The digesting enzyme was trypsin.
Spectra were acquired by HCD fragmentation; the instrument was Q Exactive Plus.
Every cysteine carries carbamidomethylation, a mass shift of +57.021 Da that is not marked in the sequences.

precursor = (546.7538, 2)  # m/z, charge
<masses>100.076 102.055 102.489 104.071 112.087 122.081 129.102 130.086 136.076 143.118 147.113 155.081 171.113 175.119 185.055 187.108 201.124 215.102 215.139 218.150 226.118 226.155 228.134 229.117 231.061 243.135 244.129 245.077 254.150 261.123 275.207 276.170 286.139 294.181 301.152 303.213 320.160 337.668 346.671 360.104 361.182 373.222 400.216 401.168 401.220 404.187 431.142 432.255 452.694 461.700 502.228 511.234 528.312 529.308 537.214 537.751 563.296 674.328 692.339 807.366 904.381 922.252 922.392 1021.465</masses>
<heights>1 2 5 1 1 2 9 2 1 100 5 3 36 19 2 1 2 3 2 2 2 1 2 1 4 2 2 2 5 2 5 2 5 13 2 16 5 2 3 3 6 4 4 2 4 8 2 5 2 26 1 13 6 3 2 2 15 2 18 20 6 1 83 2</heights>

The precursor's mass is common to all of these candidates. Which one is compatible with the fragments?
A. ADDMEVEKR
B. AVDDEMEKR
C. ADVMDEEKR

B

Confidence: secure
Labelled peaks: 175.119 (y1) | 303.213 (y2) | 432.255 (y3) | 563.296 (y4) | 692.339 (y5) | 346.671 (y5++) | 807.366 (y6) | 404.187 (y6++) | 922.392 (y7) | 461.700 (y7++) | 1021.465 (y8) | 511.234 (y8++) | 171.113 (b2) | 286.139 (b3) | 401.168 (b4) | 674.328 (y5-H2O) | 337.668 (y5-H2O++) | 904.381 (y7-H2O) | 452.694 (y7-H2O++) | 502.228 (y8-H2O++) | 143.118 (a2) | 537.751 (p-H2O++) | 187.108 (int(VD-CO)) | 215.102 (int(VD)) | 231.061 (int(DD)) | 245.077 (int(DE)) | 360.104 (int(DDE)) | 102.055 (immonium E) | 112.087 (immonium R-NH3)